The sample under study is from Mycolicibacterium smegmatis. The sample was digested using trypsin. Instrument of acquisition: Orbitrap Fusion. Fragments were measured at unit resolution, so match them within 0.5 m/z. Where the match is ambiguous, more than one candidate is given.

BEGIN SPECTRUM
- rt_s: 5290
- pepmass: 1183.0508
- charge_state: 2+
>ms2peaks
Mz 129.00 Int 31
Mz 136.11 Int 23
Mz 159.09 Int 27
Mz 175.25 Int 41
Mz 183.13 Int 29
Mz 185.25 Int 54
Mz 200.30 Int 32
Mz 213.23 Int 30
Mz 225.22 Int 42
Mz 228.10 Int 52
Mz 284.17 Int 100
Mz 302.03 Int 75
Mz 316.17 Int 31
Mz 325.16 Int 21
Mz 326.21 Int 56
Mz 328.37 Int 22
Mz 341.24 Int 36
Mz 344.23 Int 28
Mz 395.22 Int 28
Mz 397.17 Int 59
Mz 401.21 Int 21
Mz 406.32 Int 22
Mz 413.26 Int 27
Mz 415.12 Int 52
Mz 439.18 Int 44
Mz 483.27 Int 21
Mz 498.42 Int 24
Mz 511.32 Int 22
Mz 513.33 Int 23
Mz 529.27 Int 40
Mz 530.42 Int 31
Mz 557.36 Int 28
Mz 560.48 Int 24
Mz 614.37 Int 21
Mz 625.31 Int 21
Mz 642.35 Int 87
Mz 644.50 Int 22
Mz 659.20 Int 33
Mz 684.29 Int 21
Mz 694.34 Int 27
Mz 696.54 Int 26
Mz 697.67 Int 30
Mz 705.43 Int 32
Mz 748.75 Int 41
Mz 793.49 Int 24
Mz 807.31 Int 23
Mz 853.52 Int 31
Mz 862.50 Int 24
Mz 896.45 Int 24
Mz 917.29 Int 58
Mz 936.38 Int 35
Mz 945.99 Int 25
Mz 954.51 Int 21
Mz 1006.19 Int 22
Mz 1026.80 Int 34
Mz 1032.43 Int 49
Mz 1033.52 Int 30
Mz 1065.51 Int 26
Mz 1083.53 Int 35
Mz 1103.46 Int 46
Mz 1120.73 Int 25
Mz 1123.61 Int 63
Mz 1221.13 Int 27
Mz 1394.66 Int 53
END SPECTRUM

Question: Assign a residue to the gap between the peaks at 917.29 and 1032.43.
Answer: The gap amounts to 115.14; the matching residue is aspartate (D) at residue mass 115.03.

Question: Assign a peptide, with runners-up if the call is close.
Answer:
1. DSVINLLDTPGHADFSEDTYR, high

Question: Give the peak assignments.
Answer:
y1+: 175.25
y3+: 439.18
y7+: 917.29
y8+: 1032.43
y9+: 1103.46
y12+: 1394.66
y12++: 697.67
y13++: 748.75
y15++: 862.50
b3+: 302.03
b4+: 415.12
b5+: 529.27
b6+: 642.35
b3-H2O+: 284.17
b4-H2O+: 397.17
b5-H2O+: 511.32
b6-NH3+: 625.31
b9-NH3+: 954.51
a6+: 614.37
b8-NH3+ or y15-H2O++: 853.52
imm(Y): 136.11
y8+ isotope: 1033.52

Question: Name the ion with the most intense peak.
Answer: m/z: 284.17 | Ion: b3-H2O+ | Description: the first 3 residues (DSV), charge 1+ after loss of water

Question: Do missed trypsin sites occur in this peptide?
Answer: Missed cleavages: none.

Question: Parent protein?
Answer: Peptide chain release factor 3 (prfC, I7F834), residues 105 to 125.

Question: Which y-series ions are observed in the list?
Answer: y1, y3, y7, y8, y9, y12, y13 and y15.